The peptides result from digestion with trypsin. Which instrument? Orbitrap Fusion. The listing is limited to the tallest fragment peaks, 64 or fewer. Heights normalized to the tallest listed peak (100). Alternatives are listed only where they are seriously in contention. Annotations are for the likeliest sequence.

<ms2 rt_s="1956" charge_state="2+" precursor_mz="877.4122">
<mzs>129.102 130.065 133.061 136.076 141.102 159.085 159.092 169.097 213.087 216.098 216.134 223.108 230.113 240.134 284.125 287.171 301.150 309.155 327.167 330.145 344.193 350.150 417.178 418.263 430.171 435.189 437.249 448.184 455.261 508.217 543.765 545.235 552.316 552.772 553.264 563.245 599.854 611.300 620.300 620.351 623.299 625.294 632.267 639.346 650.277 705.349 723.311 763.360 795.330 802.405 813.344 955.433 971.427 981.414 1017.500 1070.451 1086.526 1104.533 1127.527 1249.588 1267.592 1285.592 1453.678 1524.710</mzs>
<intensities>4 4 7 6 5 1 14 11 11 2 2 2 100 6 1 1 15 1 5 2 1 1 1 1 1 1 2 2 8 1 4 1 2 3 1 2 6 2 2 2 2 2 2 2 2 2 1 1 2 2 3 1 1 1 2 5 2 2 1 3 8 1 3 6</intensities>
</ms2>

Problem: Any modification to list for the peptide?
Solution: No, none to report.

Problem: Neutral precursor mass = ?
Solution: In daltons, 1752.810, from (m/z − 1.00728) × 2.

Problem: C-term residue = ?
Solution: N = asparagine.

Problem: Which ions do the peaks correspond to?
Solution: 133.061 -> y1 | 230.113 -> y2 | 301.150 -> y3 | 169.097 -> b2 | 240.134 -> b3 | 327.167 -> b4 | 455.261 -> b5 | 552.316 -> b6 | 639.346 -> b7 | 802.405 -> b8 | 1017.500 -> b10 | 1104.533 -> b11 | 552.772 -> b11^2+ | 1267.592 -> b12 | 1453.678 -> b13 | 1524.710 -> b14 | 213.087 -> y2-NH3 | 284.125 -> y3-NH3 | 309.155 -> b4-H2O | 437.249 -> b5-H2O | 1086.526 -> b11-H2O | 543.765 -> b11-H2O^2+ | 1249.588 -> b12-H2O | 625.294 -> b12-H2O^2+ | 141.102 -> a2 | 216.098 -> int SQ | 216.134 -> int SK | 287.171 -> int ASK | 350.150 -> int YW | 435.189 -> int PSYS | 508.217 -> int SYWA | 563.245 -> int PSYSQ | 650.277 -> int PSYSQS | 136.076 -> immonium Y | 159.092 -> immonium W

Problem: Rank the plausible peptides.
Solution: PAASKPSYSQSYWAPN 0.99